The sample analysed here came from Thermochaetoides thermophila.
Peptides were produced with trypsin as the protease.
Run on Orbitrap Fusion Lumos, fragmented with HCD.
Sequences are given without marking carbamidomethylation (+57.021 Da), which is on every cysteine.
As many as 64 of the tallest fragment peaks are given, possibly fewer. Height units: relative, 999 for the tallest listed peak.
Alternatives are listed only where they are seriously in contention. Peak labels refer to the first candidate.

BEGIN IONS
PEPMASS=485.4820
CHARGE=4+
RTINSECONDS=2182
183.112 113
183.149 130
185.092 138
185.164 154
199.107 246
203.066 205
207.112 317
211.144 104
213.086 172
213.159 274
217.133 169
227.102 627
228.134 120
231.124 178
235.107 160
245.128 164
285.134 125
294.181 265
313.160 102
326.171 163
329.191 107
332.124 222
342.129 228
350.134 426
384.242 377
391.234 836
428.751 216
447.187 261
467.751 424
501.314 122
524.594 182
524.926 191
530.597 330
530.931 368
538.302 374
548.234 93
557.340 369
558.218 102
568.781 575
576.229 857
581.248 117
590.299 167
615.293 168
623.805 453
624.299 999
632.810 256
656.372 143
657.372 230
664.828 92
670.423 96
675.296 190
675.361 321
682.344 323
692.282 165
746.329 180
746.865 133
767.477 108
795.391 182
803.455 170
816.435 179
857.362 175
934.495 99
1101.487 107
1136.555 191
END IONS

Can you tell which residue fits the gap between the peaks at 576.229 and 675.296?
Spacing 99.067 -> valine (V), residue mass 99.068.

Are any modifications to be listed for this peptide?
No.

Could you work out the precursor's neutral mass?
(m/z − 1.00728) × 4 = 1937.899 Da.

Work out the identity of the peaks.
y(2)+ = 294.18, y(3)+ = 391.23, y(4)+ = 538.30, y(5)+ = 675.36, y(6)+ = 803.46, y(7)+ = 934.50, y(7)++ = 467.75, y(9)+ = 1136.56, y(9)++ = 568.78, y(10)++ = 632.81, y(11)++ = 682.34, y(12)++ = 746.87, y(13)++ = 795.39, y(13)+++ = 530.60, b(2)+ = 235.11, b(3)+ = 350.13, b(4)+ = 447.19, b(5)+ = 576.23, b(6)+ = 675.30, y(10)-H2O++ = 623.81, y(10)-NH3++ = 624.30, b(3)-H2O+ = 332.12, b(5)-H2O+ = 558.22, a(2)+ = 207.11, a(5)+ = 548.23, internal DP-CO = 185.09, internal PE-CO = 199.11, internal SD = 203.07, internal DP = 213.09, internal FP-CO = 217.13, internal PE = 227.10, internal VQ = 228.13, internal FP = 245.13, internal HF = 285.13, internal PEV = 326.17, internal DPE = 342.13, y(13)+++ 13C = 530.93

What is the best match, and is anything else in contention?
FSDPEVQSDMKHFPFK (0.99)

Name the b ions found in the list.
b2, b3, b4, b5 and b6.

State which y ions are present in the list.
y2, y3, y4, y5, y6, y7, y9, y10, y11, y12 and y13.

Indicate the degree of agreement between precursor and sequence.
Computed m/z 485.4818, giving +0.4 ppm error.

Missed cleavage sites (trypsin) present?
Number missed: 1, directly after K11.